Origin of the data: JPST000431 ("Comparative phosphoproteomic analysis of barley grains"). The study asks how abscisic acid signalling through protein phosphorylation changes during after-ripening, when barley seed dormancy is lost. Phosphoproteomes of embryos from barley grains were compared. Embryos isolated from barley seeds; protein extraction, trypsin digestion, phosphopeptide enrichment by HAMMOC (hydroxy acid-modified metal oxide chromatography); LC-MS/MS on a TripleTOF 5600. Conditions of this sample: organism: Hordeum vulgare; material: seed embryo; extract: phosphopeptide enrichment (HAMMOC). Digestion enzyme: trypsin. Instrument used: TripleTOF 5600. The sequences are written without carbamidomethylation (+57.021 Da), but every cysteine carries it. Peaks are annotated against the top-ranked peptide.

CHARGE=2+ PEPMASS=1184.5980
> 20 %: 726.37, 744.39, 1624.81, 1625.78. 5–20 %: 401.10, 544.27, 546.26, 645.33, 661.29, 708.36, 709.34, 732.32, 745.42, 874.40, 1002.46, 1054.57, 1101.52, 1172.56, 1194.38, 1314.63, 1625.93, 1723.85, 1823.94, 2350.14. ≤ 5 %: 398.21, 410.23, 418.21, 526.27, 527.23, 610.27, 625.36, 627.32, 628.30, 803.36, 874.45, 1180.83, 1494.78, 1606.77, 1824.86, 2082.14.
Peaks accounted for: no ion series assigned
Suggested sequence: none found